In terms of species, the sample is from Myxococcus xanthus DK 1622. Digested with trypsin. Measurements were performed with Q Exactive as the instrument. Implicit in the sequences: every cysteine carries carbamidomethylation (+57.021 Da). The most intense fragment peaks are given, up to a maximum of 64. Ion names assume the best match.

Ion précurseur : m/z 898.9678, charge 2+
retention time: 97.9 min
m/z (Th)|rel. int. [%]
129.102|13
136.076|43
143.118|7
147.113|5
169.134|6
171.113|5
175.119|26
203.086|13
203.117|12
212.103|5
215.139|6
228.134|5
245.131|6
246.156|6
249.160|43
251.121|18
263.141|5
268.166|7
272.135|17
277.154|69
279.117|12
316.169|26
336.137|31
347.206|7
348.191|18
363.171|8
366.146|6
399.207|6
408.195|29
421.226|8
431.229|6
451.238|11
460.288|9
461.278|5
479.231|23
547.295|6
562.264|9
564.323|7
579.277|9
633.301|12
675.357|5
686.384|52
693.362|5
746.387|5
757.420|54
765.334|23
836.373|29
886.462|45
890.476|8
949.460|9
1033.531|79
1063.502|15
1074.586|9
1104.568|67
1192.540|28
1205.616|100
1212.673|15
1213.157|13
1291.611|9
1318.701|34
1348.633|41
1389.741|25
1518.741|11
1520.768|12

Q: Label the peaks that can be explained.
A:
1205.616: y11
1033.531: y9
277.154: b2
1104.568: y10
757.420: y7
686.384: y6
886.462: y8
249.160: a2
136.076: immonium Y
1318.701: y12
408.195: b3
316.169: int. LMA
175.119: y1
1389.741: y13
479.231: b4
203.086: int. MA
1520.768: y14
451.238: a4
460.288: y4
347.206: y3
215.139: int. LT
246.156: y2
245.131: int. LM
746.387: b7-H2O
675.357: b6-H2O
693.362: b6

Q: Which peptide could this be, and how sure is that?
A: YLMALTAFEAPELTAR [99%]
Another precursor seems to contribute: FMGIGVENLAGEMLCR, 2+, precursor 898.93. Ions: b2 279.117, b3 336.137, y4 579.277, y6 765.334, y7 836.373, y8 949.460, y9 1063.502, y10 1192.540, y11 1291.611, y12 1348.633, y14 1518.741